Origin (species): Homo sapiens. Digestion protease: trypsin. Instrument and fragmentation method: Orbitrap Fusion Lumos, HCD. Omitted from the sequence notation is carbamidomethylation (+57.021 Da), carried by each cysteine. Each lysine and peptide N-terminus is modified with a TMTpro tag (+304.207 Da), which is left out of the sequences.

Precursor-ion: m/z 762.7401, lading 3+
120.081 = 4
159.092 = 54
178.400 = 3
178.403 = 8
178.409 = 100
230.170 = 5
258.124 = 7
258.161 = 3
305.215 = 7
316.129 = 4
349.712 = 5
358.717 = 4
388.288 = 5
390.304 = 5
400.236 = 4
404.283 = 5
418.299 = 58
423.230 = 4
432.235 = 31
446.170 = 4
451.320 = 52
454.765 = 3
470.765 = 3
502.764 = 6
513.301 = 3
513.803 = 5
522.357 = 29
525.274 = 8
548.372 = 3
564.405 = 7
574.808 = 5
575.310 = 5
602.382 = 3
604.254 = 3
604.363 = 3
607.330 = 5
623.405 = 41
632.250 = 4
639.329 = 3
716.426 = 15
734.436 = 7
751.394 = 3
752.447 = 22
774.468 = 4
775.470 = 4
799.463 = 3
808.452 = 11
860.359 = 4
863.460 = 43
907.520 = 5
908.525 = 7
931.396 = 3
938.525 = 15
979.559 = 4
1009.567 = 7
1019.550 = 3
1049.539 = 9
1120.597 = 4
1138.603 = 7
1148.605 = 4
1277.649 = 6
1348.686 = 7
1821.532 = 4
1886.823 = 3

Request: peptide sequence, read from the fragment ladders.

The 3+ precursor at m/z 762.7401 corresponds to a neutral mass of 2285.198 Da.

y series, read from the C-terminus, starting from water plus a proton (19.018):
y1 451.320: +432.302 = K(+304.21)
y2 522.357: +71.037 = A
y3 623.405: +101.048 = T
y4 752.447: +129.042 = E
y5 938.525: +186.078 = W
y6 1009.567: +71.042 = A
y7 1138.603: +129.036 = E
The whole peptide (MH+) lies 1147.60 above the last y ion, matching a gap (residues unknown)

b ladder from the N-terminus, baseline proton = 1.007:
b1 418.299: +417.292 = L/I with the terminal +304.21
b3 602.382: +184.083 = possibly P + S
b4 716.426: +114.044 = N
b5 863.460: +147.034 = M(+15.99)
b6 1049.539: +186.079 = W
b7 1148.605: +99.066 = V
b8 1277.649: +129.044 = E
b9 1348.686: +71.037 = A

Result: L{184.083}NM[Oxidation]WVEAWETAK, incomplete where a mass is shown. L = Leu or Ile.

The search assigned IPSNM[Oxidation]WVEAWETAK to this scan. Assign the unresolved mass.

PS weighs 184.085, for the gap of 184.083.
Peptide mass: 2285.201 Da (calculated).

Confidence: very strong
Interpreted peaks: 451.32 [y1+] | 522.36 [y2+] | 623.41 [y3+] | 752.45 [y4+] | 938.53 [y5+] | 1009.57 [y6+] | 1138.60 [y7+] | 418.30 [b1+] | 602.38 [b3+] | 716.43 [b4+] | 863.46 [b5+] | 1049.54 [b6+] | 1148.61 [b7+] | 1277.65 [b8+] | 1348.69 [b9+] | 734.44 [y4-H2O+] | 1120.60 [y7-H2O+] | 799.46 [b5-CH4SO+] | 390.30 [a1+] | 258.12 [internal-AW] | 316.13 [internal-WE] | 446.17 [internal-PSNM[Oxidation]] | 632.25 [internal-PSNM[Oxidation]W] | 159.09 [imm. W] | 305.22 [cleaved tag]